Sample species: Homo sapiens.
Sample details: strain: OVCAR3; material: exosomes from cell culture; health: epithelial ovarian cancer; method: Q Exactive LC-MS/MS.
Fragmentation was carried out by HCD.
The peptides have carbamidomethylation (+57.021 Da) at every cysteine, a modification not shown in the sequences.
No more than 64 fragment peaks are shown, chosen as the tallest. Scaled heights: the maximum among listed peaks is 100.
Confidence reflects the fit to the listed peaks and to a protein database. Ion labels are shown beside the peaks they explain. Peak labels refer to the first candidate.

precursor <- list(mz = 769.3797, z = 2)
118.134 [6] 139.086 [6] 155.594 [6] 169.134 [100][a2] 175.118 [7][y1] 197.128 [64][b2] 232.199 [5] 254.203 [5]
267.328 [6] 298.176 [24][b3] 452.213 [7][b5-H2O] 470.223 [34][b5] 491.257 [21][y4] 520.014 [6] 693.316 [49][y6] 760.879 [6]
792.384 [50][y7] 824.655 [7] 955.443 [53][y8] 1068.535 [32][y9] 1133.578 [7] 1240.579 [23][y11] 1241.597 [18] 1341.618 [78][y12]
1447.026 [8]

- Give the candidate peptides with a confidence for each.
  #1 PVTGDLYVSDTNTR [99%]

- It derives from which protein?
  Teneurin-3 (TENM3, Q9P273), residues 1223 to 1236.

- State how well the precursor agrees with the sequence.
  The theoretical value, m/z 769.3783, yields a relative error of +1.8 ppm.

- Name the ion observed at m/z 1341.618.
  The peak at m/z 1341.618 is y12: the last 12 residues (TGDLYVSDTNTR), charge 1+.